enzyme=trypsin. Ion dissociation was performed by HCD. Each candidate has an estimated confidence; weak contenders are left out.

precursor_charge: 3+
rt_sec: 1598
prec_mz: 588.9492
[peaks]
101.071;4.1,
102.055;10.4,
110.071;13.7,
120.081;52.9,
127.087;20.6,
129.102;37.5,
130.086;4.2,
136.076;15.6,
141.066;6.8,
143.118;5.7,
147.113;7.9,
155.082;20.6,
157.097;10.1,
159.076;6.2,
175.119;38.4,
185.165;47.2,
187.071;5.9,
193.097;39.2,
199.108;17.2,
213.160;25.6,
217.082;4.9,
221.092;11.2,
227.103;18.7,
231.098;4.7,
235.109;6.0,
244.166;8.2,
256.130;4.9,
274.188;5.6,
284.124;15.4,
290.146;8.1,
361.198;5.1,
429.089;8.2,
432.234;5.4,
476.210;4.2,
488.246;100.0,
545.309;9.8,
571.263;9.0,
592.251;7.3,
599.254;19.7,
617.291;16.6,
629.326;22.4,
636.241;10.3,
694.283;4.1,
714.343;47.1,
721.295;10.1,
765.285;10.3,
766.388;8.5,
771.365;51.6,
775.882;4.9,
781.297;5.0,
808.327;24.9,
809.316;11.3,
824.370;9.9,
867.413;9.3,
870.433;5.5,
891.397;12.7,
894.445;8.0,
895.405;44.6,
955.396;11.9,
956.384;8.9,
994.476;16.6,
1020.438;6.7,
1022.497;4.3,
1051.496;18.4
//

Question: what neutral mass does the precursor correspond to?
1763.826 Da, i.e. (m/z − 1.00728) × 3.

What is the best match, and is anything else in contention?
1. ADFQHPAGAVGPEPTDR | 99%

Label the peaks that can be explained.
  488.246 y4
  120.081 Imm-F
  771.365 y7
  714.343 y6
  895.405 b9
  175.119 y1
  129.102 int VG-CO
  155.082 int GP
  127.087 int GP-CO
  599.254 b5
  227.103 int PE
  1051.496 b11
  199.108 int PT
  994.476 b10
  617.291 y5
  284.124 int GPE
  110.071 Imm-H
  102.055 Imm-E
  157.097 int VG
  824.370 b8
  867.413 a9
  571.263 a5
  290.146 y2
  159.076 a2
  187.071 b2
  870.433 y8
  217.082 int TD
  101.071 Imm-Q

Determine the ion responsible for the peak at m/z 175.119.
The ion y1 gives the peak at m/z 175.119; it corresponds to the last residue (R), charge 1+.

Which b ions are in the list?
b2, b5, b8, b9, b10 and b11.